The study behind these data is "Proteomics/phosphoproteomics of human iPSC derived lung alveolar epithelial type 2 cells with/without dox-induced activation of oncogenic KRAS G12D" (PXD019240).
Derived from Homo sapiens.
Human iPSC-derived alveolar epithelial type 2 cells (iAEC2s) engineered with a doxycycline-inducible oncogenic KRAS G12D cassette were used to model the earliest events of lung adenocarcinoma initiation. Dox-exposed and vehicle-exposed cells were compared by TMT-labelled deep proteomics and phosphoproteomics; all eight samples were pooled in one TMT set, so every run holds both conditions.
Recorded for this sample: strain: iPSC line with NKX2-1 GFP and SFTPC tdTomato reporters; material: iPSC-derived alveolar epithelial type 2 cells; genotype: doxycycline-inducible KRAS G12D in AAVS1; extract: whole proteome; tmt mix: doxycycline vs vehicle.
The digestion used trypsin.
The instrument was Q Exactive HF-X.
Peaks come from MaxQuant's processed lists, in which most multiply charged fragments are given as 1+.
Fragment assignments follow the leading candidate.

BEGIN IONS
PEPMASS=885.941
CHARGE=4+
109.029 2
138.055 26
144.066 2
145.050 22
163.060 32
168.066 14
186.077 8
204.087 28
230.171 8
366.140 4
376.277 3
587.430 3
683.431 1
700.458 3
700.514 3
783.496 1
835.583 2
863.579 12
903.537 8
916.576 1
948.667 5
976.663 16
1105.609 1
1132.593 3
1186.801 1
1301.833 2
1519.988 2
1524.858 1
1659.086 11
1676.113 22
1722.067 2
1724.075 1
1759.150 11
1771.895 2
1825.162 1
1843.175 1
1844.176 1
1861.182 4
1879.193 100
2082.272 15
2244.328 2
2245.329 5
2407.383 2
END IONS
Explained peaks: 1879.193 = Y1, 204.087 = HexNAc oxonium, 138.055 = HexNAc fragment oxonium, 1676.113 = Y0, 976.663 = b4, 2082.272 = Y2, 168.066 = HexNAc-2H2O oxonium, 863.579 = b3, 230.171 = cleaved tag, 186.077 = HexNAc-H2O oxonium, 948.667 = a4, 366.140 = HexHexNAc oxonium, 587.430 = b1, 376.277 = y1, 700.458 = y4, 700.514 = b2, 144.066 = HexNAc fragment oxonium, 835.583 = a3, 2244.328 = Y3, 1186.801 = b6, 683.431 = y4-NH3
Suggested sequence: [TMT6plex]-K[TMT6plex]IYIPLN[Glycan:HexNAc2Hex9]K[TMT6plex]
Probability: 90%
Competing matches: none
Modifications: a TMT 6/10/11-plex tag on the N-terminus, a TMT 6/10/11-plex tag on K1, an N-glycan of composition HexNAc2Hex9 on N7 and a TMT 6/10/11-plex tag on K8; Chemical formula: C142[13C]12H257N16[15N]3O72; Monoisotopic mass: 3539.7347 Da; Intensity explained: 70%; Cleavages seen: 6 of 7; Observed mass: 3539.735 Da; Residues whose order the peaks leave open: P5-L6